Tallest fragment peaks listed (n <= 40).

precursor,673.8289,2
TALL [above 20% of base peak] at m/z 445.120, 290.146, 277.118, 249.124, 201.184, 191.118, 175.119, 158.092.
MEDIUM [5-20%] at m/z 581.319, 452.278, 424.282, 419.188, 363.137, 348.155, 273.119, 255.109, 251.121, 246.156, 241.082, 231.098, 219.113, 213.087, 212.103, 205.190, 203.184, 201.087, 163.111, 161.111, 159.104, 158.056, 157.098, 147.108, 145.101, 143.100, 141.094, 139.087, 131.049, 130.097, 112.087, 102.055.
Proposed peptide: (itraq8)-FEAFEEDR, very strong
Elemental formula: C53[13C]7H87N14[15N]O20; Calculated monoisotopic mass: 1345.6457 Da; Cleavages seen: 6 of 7; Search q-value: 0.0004; Protein: Seizure 6-like protein 2 (Sez6l2, A6I9J3); Precursor neutral mass: 1345.643 Da
Assignments: 102.055 E immonium | 112.087 R-NH3 immonium | 158.092 y1-NH3 | 175.119 y1 | 273.119 y2-NH3 | 290.146 y2 | 348.155 y5++ | 419.188 y3 | 424.282 a1 | 452.278 b1 | 581.319 b2

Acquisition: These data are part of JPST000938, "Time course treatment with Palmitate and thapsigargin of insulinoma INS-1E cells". Sampled organism(s): Rattus rattus. Sample details: material: INS-1E insulinoma cells; strain: INS-1E. For digestion, trypsin was used. Acquired on LTQ Orbitrap Velos with HCD.